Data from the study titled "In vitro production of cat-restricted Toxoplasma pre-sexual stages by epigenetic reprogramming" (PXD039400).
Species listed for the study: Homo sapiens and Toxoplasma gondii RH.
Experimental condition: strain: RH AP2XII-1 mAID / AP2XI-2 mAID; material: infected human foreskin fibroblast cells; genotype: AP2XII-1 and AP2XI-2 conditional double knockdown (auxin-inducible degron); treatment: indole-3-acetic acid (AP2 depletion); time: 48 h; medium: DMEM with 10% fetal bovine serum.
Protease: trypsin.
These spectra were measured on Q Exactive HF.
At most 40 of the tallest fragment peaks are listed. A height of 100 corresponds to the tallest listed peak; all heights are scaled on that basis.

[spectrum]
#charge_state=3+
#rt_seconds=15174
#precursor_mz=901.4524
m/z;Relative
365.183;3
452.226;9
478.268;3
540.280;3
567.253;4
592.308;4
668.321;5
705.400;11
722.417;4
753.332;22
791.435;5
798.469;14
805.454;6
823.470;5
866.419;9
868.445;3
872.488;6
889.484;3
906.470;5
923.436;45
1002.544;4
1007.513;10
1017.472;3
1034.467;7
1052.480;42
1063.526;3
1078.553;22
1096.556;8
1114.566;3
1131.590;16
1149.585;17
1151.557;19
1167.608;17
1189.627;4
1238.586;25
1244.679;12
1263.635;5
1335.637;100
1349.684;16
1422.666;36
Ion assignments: 1335.637 [y11+], 923.436 [y7+], 1052.480 [y8+], 1422.666 [y12+], 1238.586 [y10+], 753.332 [y5+], 1078.553 [b11-H2O+], 1151.557 [y9+], 1167.608 [b12+], 1149.585 [b12-H2O+], 705.400 [b7-NH3+], 452.226 [y3+], 866.419 [y6+], 1096.556 [b11+], 1034.467 [y8-H2O+], 805.454 [b8-H2O+], 668.321 [y11++], 823.470 [b8+], 722.417 [b7+], 567.253 [y4+], 592.308 [b6-NH3+], 478.268 [b5-NH3+], 365.183 [b4-NH3+]
Likeliest peptide: QPVGLNLTTGDALSPSVEGIWDNYR
Reliability: 0.99
Other contenders: none
Formula: C119H184N32O40
Bond coverage: 14 of 24
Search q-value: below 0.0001
Source protein: Putative TCP-1 chaperonin (BN1205_009820, B9PVE9)
Location: 480-504
Taxon: Toxoplasma gondii